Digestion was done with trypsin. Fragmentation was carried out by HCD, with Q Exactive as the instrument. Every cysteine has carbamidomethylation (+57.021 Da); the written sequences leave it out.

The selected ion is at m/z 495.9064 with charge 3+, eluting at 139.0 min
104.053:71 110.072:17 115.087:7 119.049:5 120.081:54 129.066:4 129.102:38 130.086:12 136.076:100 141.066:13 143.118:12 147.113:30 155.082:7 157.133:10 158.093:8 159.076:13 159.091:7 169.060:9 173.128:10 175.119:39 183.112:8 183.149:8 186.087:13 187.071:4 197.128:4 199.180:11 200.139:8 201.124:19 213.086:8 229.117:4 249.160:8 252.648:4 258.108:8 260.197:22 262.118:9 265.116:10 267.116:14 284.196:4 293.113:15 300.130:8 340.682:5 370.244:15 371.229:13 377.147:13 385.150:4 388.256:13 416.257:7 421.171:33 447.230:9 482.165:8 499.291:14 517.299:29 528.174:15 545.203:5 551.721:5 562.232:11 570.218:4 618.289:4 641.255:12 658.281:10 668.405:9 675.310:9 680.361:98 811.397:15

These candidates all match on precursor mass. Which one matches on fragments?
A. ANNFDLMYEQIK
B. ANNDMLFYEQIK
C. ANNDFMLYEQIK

A; ANNFDLMYEQIK. Per candidate, the matched b and y ions number 11 for A, 8 for B and 9 for C.

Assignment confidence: 0.99
Ions assigned:
136.076 Y immonium
680.361 y5
104.053 M immonium
120.081 F immonium
129.102 y1-H2O
421.171 internal YEQ
147.113 y1
517.299 y4
260.197 y2
201.124 internal DL-CO
370.244 y3-H2O
293.113 internal YE
811.397 y6
499.291 y4-H2O
377.147 internal NFD
388.256 y3
371.229 y3-NH3
186.087 b2
130.086 y1-NH3
562.232 b5
658.281 b6-NH3
265.116 internal YE-CO
262.118 internal NF
169.060 b2-NH3
675.310 b6
258.108 internal EQ
158.093 a2
300.130 b3
340.682 y5++
545.203 b5-NH3
229.117 internal DL